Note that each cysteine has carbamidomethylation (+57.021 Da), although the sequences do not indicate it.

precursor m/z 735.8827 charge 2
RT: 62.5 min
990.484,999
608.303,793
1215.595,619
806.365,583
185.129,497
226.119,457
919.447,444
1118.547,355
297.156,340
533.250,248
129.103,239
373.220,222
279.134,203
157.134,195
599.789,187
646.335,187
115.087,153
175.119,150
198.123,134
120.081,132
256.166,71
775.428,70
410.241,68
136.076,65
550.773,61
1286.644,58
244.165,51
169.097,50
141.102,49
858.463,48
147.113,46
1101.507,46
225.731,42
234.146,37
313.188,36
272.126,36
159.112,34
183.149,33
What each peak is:
175.119	y1
373.220	y3
533.250	y4
646.335	y5
806.365	y6
919.447	y7
990.484	y8
1118.547	y9
1215.595	y10
608.303	y10++
1286.644	y11
185.129	b2
256.166	b3
550.773	y9-H2O++
599.789	y10-NH3++
157.134	a2
141.102	internal-AP-CO
169.097	internal-AP
198.123	internal-PQ-CO
226.119	internal-PQ
297.156	internal-APQ
313.188	internal-QAL
410.241	internal-PQAL
Peptide: LAAPQALCICPTR, probability 99%
Modified residues: only the fixed ones | Mass error: +1.7 ppm | Matched intensity: 85% | Observed mass: 1469.751 Da

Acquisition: The specimen is from Solanum lycopersicum. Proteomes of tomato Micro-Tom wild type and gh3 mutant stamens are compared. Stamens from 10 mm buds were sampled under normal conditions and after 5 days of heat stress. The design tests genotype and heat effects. The sample: strain: Micro-Tom; material: stamens from 10 mm floral buds. Protease: trypsin. Acquired on Q Exactive.